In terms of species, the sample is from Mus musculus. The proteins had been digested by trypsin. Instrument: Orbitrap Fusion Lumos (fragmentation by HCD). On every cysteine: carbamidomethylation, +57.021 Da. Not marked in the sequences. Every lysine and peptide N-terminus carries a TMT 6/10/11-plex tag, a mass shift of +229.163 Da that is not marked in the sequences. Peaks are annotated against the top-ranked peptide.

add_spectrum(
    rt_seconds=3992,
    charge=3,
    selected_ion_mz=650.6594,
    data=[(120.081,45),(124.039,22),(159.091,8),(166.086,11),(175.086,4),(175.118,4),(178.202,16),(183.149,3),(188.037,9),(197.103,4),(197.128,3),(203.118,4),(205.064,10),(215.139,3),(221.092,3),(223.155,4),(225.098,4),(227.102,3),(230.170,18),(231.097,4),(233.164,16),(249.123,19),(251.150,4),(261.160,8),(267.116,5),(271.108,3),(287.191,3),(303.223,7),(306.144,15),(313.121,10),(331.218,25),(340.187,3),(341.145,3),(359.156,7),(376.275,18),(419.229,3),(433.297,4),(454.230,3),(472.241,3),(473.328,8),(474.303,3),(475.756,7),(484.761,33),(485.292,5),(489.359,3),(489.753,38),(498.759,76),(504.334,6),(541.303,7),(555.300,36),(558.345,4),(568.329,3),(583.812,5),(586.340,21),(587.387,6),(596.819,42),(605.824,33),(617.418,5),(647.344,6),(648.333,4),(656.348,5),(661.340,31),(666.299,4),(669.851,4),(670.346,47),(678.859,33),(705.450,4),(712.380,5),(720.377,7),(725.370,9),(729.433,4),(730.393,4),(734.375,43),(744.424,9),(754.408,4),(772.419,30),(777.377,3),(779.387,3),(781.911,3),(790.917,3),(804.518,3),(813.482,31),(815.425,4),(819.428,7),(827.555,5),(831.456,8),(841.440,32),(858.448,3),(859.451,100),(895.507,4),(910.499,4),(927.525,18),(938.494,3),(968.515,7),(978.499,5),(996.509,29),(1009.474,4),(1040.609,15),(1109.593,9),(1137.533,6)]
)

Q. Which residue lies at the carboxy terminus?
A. Phenylalanine, i.e. F.

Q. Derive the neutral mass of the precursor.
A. (m/z − 1.00728) × 3 = 1948.956 Da.

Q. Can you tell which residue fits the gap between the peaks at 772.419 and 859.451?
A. Measured gap 87.032 versus residue mass 87.032: a match to serine (S).

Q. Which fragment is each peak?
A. y1 at 166.086; y2 at 313.121; b1 at 331.218; b3 at 485.292; b4 at 586.340; b5 at 772.419; b6 at 859.451; b7 at 996.509; b7 2+ at 498.759; b8 at 1109.593; b8 2+ at 555.300; b9 2+ at 605.824; b10 2+ at 670.346; b11 2+ at 734.375; b12 2+ at 790.917; b13 2+ at 819.428; y2-CH4SO at 249.123; y3-CH4SO at 306.144; y4-CH4SO at 419.229; y7-CH4SO at 777.377; b4-H2O at 568.329; b5-H2O at 754.408; b6-H2O at 841.440; b7-H2O at 978.499; b7-H2O 2+ at 489.753; b9-H2O 2+ at 596.819; b10-H2O 2+ at 661.340; b11-H2O 2+ at 725.370; b12-H2O 2+ at 781.911; a1 at 303.223; a4 at 558.345; a5 at 744.424; a6 at 831.456; a7 at 968.515; SH-CO internal at 197.103; IT-H2O internal at 197.128; GM(+15.99) internal at 205.064; IT internal at 215.139; HI-CO internal at 223.155; SH internal at 225.098; TE internal at 231.097; HI internal at 251.150; TEQ-H2O internal at 341.145; TEQ internal at 359.156; ITEQ internal at 472.241; PGTWSH internal at 666.299; immonium F at 120.081; immonium W at 159.091; tag ion at 230.170

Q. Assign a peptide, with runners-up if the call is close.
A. TPGTWSHITEQIGM(+15.99)F 0.99